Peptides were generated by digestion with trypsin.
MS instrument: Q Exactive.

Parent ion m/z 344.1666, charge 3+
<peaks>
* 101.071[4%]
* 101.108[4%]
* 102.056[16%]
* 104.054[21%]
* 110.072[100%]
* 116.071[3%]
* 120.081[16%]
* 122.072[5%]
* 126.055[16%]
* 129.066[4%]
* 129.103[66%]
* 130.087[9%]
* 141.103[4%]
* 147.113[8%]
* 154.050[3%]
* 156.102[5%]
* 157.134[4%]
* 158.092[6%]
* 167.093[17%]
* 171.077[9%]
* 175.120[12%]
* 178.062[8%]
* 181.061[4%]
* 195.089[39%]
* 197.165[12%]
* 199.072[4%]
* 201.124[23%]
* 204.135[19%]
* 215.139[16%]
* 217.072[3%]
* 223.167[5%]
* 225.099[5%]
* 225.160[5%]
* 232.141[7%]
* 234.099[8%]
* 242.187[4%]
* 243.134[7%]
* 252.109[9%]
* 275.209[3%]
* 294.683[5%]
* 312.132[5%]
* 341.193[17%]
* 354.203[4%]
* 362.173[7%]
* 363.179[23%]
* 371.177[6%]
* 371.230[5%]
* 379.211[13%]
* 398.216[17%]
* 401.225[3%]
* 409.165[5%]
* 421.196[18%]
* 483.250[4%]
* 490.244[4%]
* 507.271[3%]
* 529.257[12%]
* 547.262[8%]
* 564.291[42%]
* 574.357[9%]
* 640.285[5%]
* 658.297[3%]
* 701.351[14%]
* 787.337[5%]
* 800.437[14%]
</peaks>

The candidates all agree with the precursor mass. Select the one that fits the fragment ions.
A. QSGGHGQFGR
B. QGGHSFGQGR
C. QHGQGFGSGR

Answer: A

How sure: confident, 99%
Matched peaks: 110.072 [H immonium], 564.291 [y5], 120.081 [F immonium], 701.351 [y6], 379.211 [y3], 175.120 [y1], 252.109 [int(GGH)], 547.262 [y5-NH3], 232.141 [y2], 371.177 [y7-NH3²⁺], 158.092 [y1-NH3], 225.099 [b5-H2O²⁺], 312.132 [b4-H2O], 101.071 [a1], 199.072 [b2-NH3], 490.244 [y4-NH3], 507.271 [y4]
Probable co-eluting peptide: KLEEMGHGK [z=3] - 147.113 [y1], 204.135 [y2], 242.187 [b2], 341.193 [y3], 371.230 [b3], 398.216 [y4], 529.257 [y5], 658.297 [y6]